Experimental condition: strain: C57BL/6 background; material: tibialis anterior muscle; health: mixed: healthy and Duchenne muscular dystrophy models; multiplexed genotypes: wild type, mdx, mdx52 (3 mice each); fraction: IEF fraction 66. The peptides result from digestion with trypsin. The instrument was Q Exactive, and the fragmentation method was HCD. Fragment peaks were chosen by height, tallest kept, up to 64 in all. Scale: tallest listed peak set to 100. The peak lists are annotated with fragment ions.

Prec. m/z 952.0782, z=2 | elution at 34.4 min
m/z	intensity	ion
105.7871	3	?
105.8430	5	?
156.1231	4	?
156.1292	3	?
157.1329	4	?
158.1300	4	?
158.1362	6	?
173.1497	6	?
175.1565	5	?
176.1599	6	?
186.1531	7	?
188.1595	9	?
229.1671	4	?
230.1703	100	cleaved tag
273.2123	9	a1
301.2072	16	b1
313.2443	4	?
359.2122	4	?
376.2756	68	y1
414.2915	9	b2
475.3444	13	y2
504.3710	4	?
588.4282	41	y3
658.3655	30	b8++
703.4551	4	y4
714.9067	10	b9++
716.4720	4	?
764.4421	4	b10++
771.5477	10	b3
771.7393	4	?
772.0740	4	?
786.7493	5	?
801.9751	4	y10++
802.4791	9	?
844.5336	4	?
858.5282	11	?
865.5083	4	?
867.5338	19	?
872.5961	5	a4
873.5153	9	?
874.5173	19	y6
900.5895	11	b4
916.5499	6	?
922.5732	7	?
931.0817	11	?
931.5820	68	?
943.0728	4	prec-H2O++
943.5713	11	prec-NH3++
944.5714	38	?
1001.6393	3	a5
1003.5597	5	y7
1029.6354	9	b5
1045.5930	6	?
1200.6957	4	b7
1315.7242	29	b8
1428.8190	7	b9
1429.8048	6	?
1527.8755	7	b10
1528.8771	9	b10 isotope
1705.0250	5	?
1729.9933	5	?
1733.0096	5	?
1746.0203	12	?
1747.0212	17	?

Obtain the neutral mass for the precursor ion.
Multiplying (m/z − 1.00728) by 2 gives a neutral mass of 1902.142 Da.

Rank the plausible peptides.
[+229.1629]-ALK[+229.1629]EEGNDLVK[+229.1629]
P(correct): 99%

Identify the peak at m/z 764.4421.
The peak at m/z 764.4421 belongs to b10++, i.e. the first 10 residues (ALKEEGNDLV), charge 2+.

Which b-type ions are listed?
b1, b2, b3, b4, b5, b7, b8, b9 and b10.

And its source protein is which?
Mitochondrial import receptor subunit TOM34 (Tomm34, Q9CYG7), residues 195 to 205.

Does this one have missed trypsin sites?
Cleavage was missed after K3, for a total of 1.